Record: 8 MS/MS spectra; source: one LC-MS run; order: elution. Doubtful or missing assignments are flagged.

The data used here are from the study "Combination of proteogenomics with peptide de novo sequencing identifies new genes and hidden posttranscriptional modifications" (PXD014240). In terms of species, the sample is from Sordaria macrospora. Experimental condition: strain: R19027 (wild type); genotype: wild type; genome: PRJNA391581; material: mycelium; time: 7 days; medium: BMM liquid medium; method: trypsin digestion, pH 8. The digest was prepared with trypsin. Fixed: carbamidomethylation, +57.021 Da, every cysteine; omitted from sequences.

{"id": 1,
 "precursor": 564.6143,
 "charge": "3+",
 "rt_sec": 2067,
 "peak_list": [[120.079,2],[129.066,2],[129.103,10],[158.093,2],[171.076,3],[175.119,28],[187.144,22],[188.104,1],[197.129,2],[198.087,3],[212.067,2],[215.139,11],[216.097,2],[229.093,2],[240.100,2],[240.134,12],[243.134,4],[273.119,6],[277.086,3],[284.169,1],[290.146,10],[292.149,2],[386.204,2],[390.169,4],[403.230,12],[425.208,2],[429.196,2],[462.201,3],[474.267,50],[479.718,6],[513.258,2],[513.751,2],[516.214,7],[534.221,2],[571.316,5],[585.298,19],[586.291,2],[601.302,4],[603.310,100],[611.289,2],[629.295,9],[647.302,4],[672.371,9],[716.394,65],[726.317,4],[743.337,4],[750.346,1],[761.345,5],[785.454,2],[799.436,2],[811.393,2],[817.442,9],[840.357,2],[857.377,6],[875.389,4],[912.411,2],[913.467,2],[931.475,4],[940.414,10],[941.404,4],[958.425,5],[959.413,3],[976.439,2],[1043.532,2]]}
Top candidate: EKM[+15.9949]ELNNTLEAIDR (0.99)
Mods: oxidation on M3; Calculated mass: 1690.8196 Da; Share of listed intensity explained: 84%; Cleavages seen: 10 of 13; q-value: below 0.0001; From protein: EDC4-like protein pdc1 beta-propeller domain-containing protein (SMACR_04128, A0A8S8ZG54)
Assigned peaks: y1-NH3 = 158.093; y1 = 175.119; int(TL-CO) = 187.144; int(NT-CO) = 188.104; int(TL-H2O) = 197.129; int(NT-H2O) = 198.087; int(TL) = 215.139; int(NT) = 216.097; int(NN) = 229.093; b2-H2O = 240.134; int(EL) = 243.134; y2-NH3 = 273.119; int(M[+15.9949]E) = 277.086; y2 = 290.146; y3-NH3 = 386.204; int(M[+15.9949]EL) = 390.169; y3 = 403.230; b7-H2O++ = 429.196; y4 = 474.267; b8-H2O++ = 479.718; b4-H2O = 516.214; b4 = 534.221; y5-H2O = 585.298; y5 = 603.310; b5-H2O = 629.295; b5 = 647.302; y6 = 716.394; b6-H2O = 743.337; b6 = 761.345; y7-H2O = 799.436; b7-CH4SO = 811.393; y7 = 817.442; b7-H2O = 857.377; b7 = 875.389; y8-H2O = 913.467; y8 = 931.475; b8-H2O = 958.425; b8-NH3 = 959.413; b8 = 976.439

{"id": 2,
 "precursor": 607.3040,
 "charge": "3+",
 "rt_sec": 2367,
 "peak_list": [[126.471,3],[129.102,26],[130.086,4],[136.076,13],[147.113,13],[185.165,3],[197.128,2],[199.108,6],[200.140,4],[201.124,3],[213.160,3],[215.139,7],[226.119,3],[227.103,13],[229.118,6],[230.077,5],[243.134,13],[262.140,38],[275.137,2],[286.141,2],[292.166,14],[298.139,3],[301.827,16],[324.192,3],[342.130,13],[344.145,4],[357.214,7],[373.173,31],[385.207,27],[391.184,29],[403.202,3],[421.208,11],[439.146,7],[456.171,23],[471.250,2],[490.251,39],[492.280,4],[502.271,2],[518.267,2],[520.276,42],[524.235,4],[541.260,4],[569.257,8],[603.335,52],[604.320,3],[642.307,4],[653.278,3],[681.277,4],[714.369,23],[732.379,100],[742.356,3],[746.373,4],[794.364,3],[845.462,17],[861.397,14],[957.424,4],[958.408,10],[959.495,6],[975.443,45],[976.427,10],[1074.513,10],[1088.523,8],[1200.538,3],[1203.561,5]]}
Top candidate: YKEVPEDNIELVEDK (0.99)
Mods: none; Calculated mass: 1818.8887 Da; Share of listed intensity explained: 84%; Cleavages seen: 12 of 14; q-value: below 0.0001; From protein: Translation machinery-associated protein 22 (SMACR_00465, A0A8S9A0H2)
Assigned peaks: y1-H2O = 129.102; y1-NH3 = 130.086; imm. Y = 136.076; y1 = 147.113; int(LV-CO) = 185.165; int(VP) = 197.128; int(PE-CO) = 199.108; int(EV-CO) = 201.124; int(LV) = 213.160; int(IE-CO) = 215.139; int(PE) = 227.103; int(EV) = 229.118; int(DN) = 230.077; int(IE) = 243.134; y2 = 262.140; b2-NH3 = 275.137; b2 = 292.166; int(PED) = 342.130; int(VED) = 344.145; int(KEV) = 357.214; y3-H2O = 373.173; y3 = 391.184; b3-H2O = 403.202; b3 = 421.208; int(PEDN) = 456.171; y8-H2O++ = 471.250; y4 = 490.251; a4 = 492.280; b4-H2O = 502.271; b4 = 520.276; int(PEDNI) = 569.257; y5 = 603.335; y11-NH3++ = 642.307; y6-H2O = 714.369; y6 = 732.379; b6 = 746.373; y7 = 845.462; b7 = 861.397; b8-H2O = 957.424; b8-NH3 = 958.408; b8 = 975.443; b9 = 1088.523; b10-NH3 = 1200.538

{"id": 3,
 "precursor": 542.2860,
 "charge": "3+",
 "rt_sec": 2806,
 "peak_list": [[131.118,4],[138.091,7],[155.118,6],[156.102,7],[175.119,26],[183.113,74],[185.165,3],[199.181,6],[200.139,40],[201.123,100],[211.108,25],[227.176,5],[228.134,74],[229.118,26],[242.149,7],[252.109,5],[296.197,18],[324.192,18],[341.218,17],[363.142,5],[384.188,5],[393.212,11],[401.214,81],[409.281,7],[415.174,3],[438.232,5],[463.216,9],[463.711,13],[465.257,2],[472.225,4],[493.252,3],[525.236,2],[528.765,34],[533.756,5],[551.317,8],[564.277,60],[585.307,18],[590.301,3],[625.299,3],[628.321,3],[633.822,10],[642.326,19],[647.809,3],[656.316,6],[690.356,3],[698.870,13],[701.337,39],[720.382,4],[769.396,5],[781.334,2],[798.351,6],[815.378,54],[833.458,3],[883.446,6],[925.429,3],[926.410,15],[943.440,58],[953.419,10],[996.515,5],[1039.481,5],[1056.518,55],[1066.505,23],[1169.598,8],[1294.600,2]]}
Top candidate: EVLNILQNHYPER (0.99)
Mods: none; Calculated mass: 1623.8369 Da; Share of listed intensity explained: 78%; Cleavages seen: 10 of 12; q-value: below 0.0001; From protein: CRAL-TRIO domain-containing protein (SMACR_03125, A0A8S8ZZQ3)
Assigned peaks: y1 = 175.119; int(IL-CO) = 199.181; int(LN-CO) = 200.139; a2 = 201.123; b2-H2O = 211.108; int(IL) = 227.176; int(LN) = 228.134; b2 = 229.118; int(LQ) = 242.149; int(NH) = 252.109; b3-H2O = 324.192; int(LNI) = 341.218; y3-NH3 = 384.188; y3 = 401.214; int(NHY) = 415.174; b4-H2O = 438.232; y7-H2O++ = 463.216; y7-NH3++ = 463.711; y7++ = 472.225; int(LQNH) = 493.252; y8++ = 528.765; b5-H2O = 551.317; y4 = 564.277; y9++ = 585.307; y10++ = 642.326; y11-NH3++ = 690.356; y11++ = 698.870; y5 = 701.337; y6-NH3 = 798.351; y6 = 815.378; y7-H2O = 925.429; y7-NH3 = 926.410; y7 = 943.440; y8 = 1056.518; y9 = 1169.598

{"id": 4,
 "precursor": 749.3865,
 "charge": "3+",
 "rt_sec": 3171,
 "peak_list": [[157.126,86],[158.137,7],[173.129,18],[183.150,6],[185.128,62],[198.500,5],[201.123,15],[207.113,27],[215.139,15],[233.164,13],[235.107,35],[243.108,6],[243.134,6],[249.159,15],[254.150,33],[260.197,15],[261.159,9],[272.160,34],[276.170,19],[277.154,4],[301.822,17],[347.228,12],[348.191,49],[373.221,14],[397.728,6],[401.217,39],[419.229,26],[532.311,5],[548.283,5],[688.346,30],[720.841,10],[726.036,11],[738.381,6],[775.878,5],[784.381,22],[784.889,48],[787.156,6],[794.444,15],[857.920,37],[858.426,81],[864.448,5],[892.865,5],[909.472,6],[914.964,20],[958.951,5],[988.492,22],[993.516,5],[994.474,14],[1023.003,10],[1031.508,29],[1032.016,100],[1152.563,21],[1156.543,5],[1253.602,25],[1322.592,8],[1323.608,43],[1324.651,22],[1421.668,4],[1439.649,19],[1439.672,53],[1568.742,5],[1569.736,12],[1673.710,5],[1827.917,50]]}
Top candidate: AISFLFKDATGGEDRQYSLK (0.99)
Mods: none; Calculated mass: 2245.1379 Da; Share of listed intensity explained: 43%; Cleavages seen: 14 of 19; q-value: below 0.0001; From protein: APP protein (app, Q50JB7)
Assigned peaks: b2 = 185.128; b3-H2O = 254.150; y2 = 260.197; b3 = 272.160; y3 = 347.228; int(ISF) = 348.191; y6++ = 397.728; b4-H2O = 401.217; b4 = 419.229; b5 = 532.311; y9++ = 548.283; y14-NH3++ = 775.878; y14++ = 784.381; y6 = 794.444; y15++ = 857.920; y7 = 909.472; y18-NH3++ = 1023.003; y18++ = 1031.508; y10 = 1152.563; y11 = 1253.602; y12 = 1324.651; y13-H2O = 1421.668; y13 = 1439.672; y16 = 1827.917

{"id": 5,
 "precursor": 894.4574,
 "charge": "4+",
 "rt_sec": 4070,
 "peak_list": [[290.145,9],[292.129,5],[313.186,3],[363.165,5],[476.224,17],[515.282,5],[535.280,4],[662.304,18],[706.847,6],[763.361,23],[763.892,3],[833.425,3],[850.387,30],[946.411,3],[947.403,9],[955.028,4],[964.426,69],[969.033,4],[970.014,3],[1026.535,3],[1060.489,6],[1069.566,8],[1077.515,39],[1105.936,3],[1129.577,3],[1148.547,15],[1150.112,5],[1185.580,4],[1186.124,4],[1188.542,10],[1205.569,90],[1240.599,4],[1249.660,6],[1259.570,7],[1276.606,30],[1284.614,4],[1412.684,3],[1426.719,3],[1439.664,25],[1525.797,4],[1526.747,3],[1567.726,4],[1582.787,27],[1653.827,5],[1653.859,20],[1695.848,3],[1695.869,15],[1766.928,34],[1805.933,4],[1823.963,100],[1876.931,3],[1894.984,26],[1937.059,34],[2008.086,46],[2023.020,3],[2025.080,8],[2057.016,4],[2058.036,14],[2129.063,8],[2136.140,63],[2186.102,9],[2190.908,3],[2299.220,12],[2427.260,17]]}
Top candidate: LKPTSTKPTHDGYVQLGIAQYAGALNSTWWDR (0.99)
Mods: none; Calculated mass: 3573.8005 Da; Share of listed intensity explained: 78%; Cleavages seen: 17 of 31; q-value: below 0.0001; From protein: Vacuolar aminopeptidase 1 (SMACR_04402, A0A8S8ZKZ4)
Assigned peaks: y2 = 290.145; int(QY) = 292.129; int(IAQ) = 313.186; int(AQY) = 363.165; y3 = 476.224; int(PTSTK) = 515.282; y4 = 662.304; y6 = 850.387; y7-H2O = 946.411; y7-NH3 = 947.403; y7 = 964.426; b18++ = 969.033; y8-NH3 = 1060.489; y8 = 1077.515; y9 = 1148.547; b21++ = 1150.112; y10-NH3 = 1188.542; y10 = 1205.569; b24++ = 1249.660; y11-NH3 = 1259.570; y11 = 1276.606; b13 = 1426.719; y12 = 1439.664; b14 = 1525.797; y13 = 1567.726; b15 = 1653.859; b16 = 1766.928; b17 = 1823.963; b18 = 1937.059; b19 = 2008.086; b20 = 2136.140; b21 = 2299.220; b23 = 2427.260

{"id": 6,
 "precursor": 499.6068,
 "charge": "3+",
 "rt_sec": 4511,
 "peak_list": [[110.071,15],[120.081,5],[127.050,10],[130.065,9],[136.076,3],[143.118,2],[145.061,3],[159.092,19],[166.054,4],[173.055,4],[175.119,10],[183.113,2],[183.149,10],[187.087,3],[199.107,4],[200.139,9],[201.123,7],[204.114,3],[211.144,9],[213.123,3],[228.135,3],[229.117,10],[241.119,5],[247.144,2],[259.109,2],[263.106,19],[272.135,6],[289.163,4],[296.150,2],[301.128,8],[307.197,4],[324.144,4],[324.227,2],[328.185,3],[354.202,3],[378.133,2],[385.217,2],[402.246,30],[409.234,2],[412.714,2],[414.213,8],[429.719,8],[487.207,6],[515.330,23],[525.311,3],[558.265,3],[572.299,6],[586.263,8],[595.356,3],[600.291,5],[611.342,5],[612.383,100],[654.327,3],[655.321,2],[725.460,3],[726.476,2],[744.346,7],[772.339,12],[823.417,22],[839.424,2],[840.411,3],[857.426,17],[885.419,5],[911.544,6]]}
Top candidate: GDLYHWIPLLNR (0.99)
Mods: none; Calculated mass: 1495.7936 Da; Share of listed intensity explained: 72%; Cleavages seen: 8 of 11; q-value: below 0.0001; From protein: HECT-type E3 ubiquitin transferase (SMACR_06263, A0A8S8ZDN5)
Assigned peaks: imm. H = 110.071; imm. Y = 136.076; a2 = 145.061; imm. W = 159.092; b2 = 173.055; y1 = 175.119; int(IP-CO) = 183.149; int(LN-CO) = 200.139; int(DL-CO) = 201.123; int(IP) = 211.144; int(LN) = 228.135; int(DL) = 229.117; y2-NH3 = 272.135; y2 = 289.163; int(HW-CO) = 296.150; int(YH) = 301.128; int(HW) = 324.144; int(IPL) = 324.227; y3-NH3 = 385.217; y3 = 402.246; int(LYH) = 414.213; int(YHW) = 487.207; y4 = 515.330; a5 = 558.265; b5 = 586.263; y5-NH3 = 595.356; int(LYHW) = 600.291; y5 = 612.383; y6 = 725.460; a6 = 744.346; b6 = 772.339; a7 = 857.426; b7 = 885.419; y7 = 911.544

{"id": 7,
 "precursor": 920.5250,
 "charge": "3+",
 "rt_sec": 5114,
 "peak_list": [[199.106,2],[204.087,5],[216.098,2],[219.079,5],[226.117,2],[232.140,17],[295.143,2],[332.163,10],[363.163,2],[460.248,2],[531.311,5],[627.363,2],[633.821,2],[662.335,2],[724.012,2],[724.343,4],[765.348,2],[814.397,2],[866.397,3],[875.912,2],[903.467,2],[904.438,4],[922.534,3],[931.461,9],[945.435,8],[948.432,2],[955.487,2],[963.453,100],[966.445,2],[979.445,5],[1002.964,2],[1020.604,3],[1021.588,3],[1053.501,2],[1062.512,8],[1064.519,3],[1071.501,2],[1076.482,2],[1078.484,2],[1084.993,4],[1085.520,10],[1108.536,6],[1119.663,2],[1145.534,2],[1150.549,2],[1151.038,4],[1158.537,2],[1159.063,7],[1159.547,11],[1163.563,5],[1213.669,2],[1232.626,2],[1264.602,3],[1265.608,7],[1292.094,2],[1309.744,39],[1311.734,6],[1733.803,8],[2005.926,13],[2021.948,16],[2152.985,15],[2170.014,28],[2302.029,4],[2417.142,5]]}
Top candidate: M[+15.9949]ALPIGKPTVLDVVPPLVGTDVPSTVK (0.60)
Assigned peaks: b2 = 219.079; b3 = 332.163; y5 = 531.311; y9 = 903.467; b11-H2O = 1119.663; y13 = 1309.744

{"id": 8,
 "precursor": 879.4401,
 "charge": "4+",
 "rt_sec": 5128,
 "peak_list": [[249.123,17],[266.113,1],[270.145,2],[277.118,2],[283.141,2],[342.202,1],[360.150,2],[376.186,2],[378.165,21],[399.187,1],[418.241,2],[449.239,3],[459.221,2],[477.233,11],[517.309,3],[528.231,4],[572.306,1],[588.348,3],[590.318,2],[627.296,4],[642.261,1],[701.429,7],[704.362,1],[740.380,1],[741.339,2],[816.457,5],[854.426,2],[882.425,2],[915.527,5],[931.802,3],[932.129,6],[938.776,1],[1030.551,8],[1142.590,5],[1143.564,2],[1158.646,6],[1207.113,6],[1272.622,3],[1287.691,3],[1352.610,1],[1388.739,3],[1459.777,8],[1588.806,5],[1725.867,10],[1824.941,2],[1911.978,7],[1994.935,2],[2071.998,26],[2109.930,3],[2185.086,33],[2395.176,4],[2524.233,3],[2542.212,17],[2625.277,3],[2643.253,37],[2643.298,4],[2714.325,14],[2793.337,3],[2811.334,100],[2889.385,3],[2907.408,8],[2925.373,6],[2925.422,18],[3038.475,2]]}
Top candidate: TFEVINPATEEVICSVHEATEKDVDLAVTAAR (0.99)
Mods: only the fixed ones; Calculated mass: 3513.7297 Da; Share of listed intensity explained: 63%; Cleavages seen: 27 of 31; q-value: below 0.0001; From protein: Aldehyde dehydrogenase (SMACR_08869, A0A8S8ZEQ2)
Assigned peaks: b2 = 249.123; int(PAT) = 270.145; int(FE) = 277.118; int(NPA) = 283.141; int(EVI) = 342.202; b3-H2O = 360.150; int(FEV) = 376.186; b3 = 378.165; int(PATE) = 399.187; y4 = 418.241; a4 = 449.239; b4-H2O = 459.221; b4 = 477.233; y5 = 517.309; int(PATEE) = 528.231; b5-H2O = 572.306; y6 = 588.348; b5 = 590.318; int(PATEEV) = 627.296; y7 = 701.429; b6 = 704.362; y8 = 816.457; y9 = 915.527; b25+++ = 938.776; y10 = 1030.551; y21++ = 1142.590; y11 = 1158.646; y22++ = 1207.113; y12 = 1287.691; y13 = 1388.739; y14 = 1459.777; y15 = 1588.806; y16 = 1725.867; y17 = 1824.941; y18 = 1911.978; y19 = 2071.998; y20 = 2185.086; y22-H2O = 2395.176; y23-H2O = 2524.233; y23 = 2542.212; y24-H2O = 2625.277; y24 = 2643.298; y25 = 2714.325; y26-H2O = 2793.337; y27-H2O = 2907.408; y27 = 2925.422; y28 = 3038.475